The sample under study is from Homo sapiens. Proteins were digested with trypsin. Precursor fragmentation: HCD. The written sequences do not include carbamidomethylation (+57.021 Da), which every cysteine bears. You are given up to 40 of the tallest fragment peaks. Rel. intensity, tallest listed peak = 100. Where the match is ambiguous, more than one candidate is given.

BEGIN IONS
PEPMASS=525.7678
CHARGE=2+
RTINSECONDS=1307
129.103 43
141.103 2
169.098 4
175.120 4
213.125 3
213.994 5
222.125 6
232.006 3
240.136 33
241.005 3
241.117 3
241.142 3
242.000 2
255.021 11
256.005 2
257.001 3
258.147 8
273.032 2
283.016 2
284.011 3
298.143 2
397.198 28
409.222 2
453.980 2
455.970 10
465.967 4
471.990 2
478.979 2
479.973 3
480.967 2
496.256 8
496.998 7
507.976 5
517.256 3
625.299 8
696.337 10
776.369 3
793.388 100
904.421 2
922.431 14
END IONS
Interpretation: KEPAESSFR [99%]
Modifications: none
Formula: C45H71N13O16
Calculated mass: 1049.5142 Da
Mass error: +6.5 ppm
Cleavages seen: 7 of 8
From protein: Short transient receptor potential channel 4-associated protein (TRPC4AP, Q8TEL6)
Protein positions: 524-532
Taxon: Homo sapiens
Measured neutral mass: 1049.521 Da
Annotated peaks: 141.103 is internal PA-CO | 169.098 is internal PA | 175.120 is y1 | 240.136 is b2-H2O | 241.117 is b2-NH3 | 258.147 is b2 | 298.143 is internal EPA | 397.198 is y7²⁺ | 409.222 is y3 | 496.256 is y4 | 517.256 is p-NH3²⁺ | 625.299 is y5 | 696.337 is y6 | 776.369 is y7-NH3 | 793.388 is y7 | 904.421 is y8-H2O | 922.431 is y8